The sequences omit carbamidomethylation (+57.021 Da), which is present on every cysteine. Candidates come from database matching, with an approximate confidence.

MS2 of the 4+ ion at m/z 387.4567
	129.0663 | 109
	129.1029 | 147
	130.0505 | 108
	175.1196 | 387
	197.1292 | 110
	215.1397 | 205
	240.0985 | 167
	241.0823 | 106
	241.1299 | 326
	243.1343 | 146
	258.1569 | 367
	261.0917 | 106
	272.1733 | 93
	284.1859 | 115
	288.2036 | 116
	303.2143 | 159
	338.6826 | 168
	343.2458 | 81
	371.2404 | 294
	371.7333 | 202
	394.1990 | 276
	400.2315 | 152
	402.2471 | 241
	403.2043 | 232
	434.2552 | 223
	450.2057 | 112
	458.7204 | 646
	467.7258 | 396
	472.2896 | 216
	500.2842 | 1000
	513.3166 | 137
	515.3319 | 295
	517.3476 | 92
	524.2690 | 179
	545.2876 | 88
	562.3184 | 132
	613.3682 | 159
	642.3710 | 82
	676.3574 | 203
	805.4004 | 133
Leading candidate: TRLELEENQMKR (high)
Molecular formula: C63H111N21O22S; Precursor mass error: +2.8 ppm; Organism: Homo sapiens; Residues whose order the peaks leave open: T1-R2
Explained peaks:
175.1196,y1
215.1397,int. LE-CO
241.1299,b2-NH3
243.1343,int. LE
258.1569,b2
303.2143,y2
338.6826,y5²⁺
343.2458,a3
371.2404,b3
394.1990,y6-H2O²⁺
403.2043,y6²⁺
434.2552,y3
458.7204,y7-H2O²⁺
467.7258,y7²⁺
472.2896,a4
500.2842,b4
524.2690,y8²⁺
545.2876,y4-NH3
562.3184,y4
613.3682,b5
676.3574,y5
805.4004,y6

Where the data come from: This sample is of Homo sapiens origin. The proteins were cleaved with trypsin. Frag. method: HCD.